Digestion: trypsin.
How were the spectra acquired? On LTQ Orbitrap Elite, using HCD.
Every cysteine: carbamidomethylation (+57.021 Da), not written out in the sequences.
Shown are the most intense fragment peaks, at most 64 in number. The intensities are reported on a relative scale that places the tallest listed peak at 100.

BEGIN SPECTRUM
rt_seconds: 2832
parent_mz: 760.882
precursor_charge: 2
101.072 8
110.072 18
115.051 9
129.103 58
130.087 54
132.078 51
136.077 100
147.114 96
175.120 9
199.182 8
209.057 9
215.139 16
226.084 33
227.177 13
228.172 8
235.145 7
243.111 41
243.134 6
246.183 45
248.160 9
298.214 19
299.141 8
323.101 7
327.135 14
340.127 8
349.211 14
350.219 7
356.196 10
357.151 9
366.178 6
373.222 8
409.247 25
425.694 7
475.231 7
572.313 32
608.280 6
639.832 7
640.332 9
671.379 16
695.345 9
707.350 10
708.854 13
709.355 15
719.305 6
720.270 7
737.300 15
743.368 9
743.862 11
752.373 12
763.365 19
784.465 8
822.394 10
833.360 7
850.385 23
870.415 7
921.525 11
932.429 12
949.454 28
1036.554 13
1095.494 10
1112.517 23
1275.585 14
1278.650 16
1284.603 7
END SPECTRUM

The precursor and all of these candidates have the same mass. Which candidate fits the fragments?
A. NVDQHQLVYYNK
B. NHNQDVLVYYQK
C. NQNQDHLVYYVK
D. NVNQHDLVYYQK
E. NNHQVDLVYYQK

Choice C (NQNQDHLVYYVK). Matched b and y ions stand at 1 for A, 1 for B, 19 for C, 1 for D and 1 for E.

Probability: 0.99
Assignments: 136.077 = imm(Y); 147.114 = y1; 129.103 = y1-H2O; 130.087 = y1-NH3; 246.183 = y2; 243.111 = b2; 226.084 = b2-NH3; 572.313 = y4; 949.454 = b8; 409.247 = y3; 1112.517 = b9; 850.385 = b7; 110.072 = imm(H); 671.379 = y5; 1278.650 = y10; 737.300 = b6; 327.135 = int YY; 1275.585 = b10; 1036.554 = y8; 752.373 = prec-NH3(2+); 932.429 = b8-NH3; 921.525 = y7; 1095.494 = b9-NH3; 822.394 = a7; 695.345 = y11-NH3(2+); 357.151 = b3; 640.332 = y10(2+)+i; 299.141 = int YY-CO; 101.072 = imm(Q); 228.172 = y2-H2O; 784.465 = y6; 340.127 = b3-NH3; 720.270 = b6-NH3; 425.694 = b7(2+); 639.832 = y10(2+); 833.360 = b7-NH3; 350.219 = int HLV; 475.231 = b8(2+); 366.178 = int DHL